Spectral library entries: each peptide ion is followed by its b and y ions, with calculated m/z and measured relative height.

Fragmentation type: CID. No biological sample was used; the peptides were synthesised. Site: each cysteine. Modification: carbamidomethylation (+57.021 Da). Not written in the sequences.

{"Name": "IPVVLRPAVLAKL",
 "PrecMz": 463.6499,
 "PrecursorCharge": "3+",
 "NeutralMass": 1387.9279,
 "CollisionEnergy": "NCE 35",
 "Mz": [211.144, 339.737, 434.292, 490.834, 540.369, 565.376, 589.903, 629.424, 638.429],
 "i": [9, 3, 6, 16, 44, 3, 100, 9, 97],
 "label": ["b2+", "b6++", "y8++", "y9++", "y10++", "b11++", "y11++", "b12++", "y12++"]}

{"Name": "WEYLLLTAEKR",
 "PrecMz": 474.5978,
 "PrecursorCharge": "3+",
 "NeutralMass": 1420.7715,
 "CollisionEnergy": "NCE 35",
 "Mz": [175.119, 216.632, 252.150, 303.214, 316.129, 359.216, 415.758, 432.257, 503.294, 553.832, 604.341, 618.353, 705.361, 717.425, 830.509],
 "i": [1, 3, 1, 12, 9, 7, 9, 3, 6, 100, 12, 47, 1, 5, 1],
 "label": ["y1+", "y3++", "y4++", "y2+", "b2+", "y6++", "y7++", "y3+", "y4+", "y9++", "y5+", "y10++", "b5+", "y6+", "y7+"]}

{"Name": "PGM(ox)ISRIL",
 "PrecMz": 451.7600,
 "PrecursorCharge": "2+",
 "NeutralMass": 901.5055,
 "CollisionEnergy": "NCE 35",
 "Mz": [132.102, 155.081, 245.186, 302.117, 329.671, 374.723, 386.213, 401.287, 403.234, 415.201, 488.319, 502.233, 601.403, 658.334, 748.439, 771.418, 805.460],
 "i": [5, 17, 7, 43, 45, 90, 100, 17, 10, 24, 67, 5, 69, 17, 26, 14, 36],
 "label": ["y1+", "b2+", "y2+", "b3+", "b6++", "y6++", "b7++", "y3+", "y7++", "b4+", "y4+", "b5+", "y5+", "b6+", "y6+", "b7+", "y7+"]}

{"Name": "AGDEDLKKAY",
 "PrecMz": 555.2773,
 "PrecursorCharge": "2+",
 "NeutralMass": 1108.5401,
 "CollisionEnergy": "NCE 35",
 "Mz": [182.081, 244.093, 253.118, 311.700, 369.213, 373.135, 381.213, 429.222, 433.735, 464.740, 488.162, 491.248, 509.308, 519.759, 601.246, 622.392, 729.341, 737.419, 857.436, 866.462, 928.473, 981.489],
 "i": [14, 12, 17, 4, 4, 6, 29, 12, 42, 100, 15, 32, 21, 34, 18, 23, 12, 23, 31, 10, 13, 4],
 "label": ["y1+", "b3+", "y2+", "y5++", "y6++", "b4+", "y3+", "b8++", "y7++", "b9++", "b5+", "y8++", "y4+", "y9++", "b6+", "y5+", "b7+", "y6+", "b8+", "y7+", "b9+", "y8+"]}

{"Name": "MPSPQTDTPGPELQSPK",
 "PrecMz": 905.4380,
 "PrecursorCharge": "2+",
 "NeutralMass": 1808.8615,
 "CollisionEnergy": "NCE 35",
 "Mz": [316.133, 331.198, 459.256, 476.759, 541.244, 572.340, 642.292, 699.349, 747.875, 757.319, 791.391, 798.436, 839.918, 855.457, 858.366, 952.510, 1012.440, 1053.557, 1168.584, 1238.536, 1269.632, 1351.620, 1397.691, 1479.678, 1494.743, 1566.710, 1581.776],
 "i": [3, 7, 3, 1, 6, 10, 4, 2, 79, 27, 20, 9, 40, 14, 19, 100, 4, 47, 24, 8, 31, 4, 2, 7, 15, 7, 10],
 "label": ["b3+", "y3+", "y4+", "y9++", "b5+", "y5+", "b6+", "y13++", "y14++", "b7+", "y15++", "y7+", "y16++", "y8+", "b8+", "y9+", "b10+", "y10+", "y11+", "b12+", "y12+", "b13+", "y13+", "b14+", "y14+", "b15+", "y15+"]}

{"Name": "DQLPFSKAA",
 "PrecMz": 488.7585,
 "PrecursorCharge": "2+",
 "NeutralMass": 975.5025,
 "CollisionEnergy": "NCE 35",
 "Mz": [161.092, 244.093, 289.187, 310.674, 357.177, 367.216, 376.219, 408.716, 431.245, 444.235, 454.230, 523.287, 601.298, 620.340, 688.330, 733.424, 816.425, 887.462],
 "i": [1, 41, 2, 2, 37, 2, 2, 8, 5, 47, 1, 1, 2, 100, 4, 19, 8, 8],
 "label": ["y2+", "b2+", "y3+", "y6++", "b3+", "y7++", "y4+", "b7++", "y8++", "b8++", "b4+", "y5+", "b5+", "y6+", "b6+", "y7+", "b7+", "b8+"]}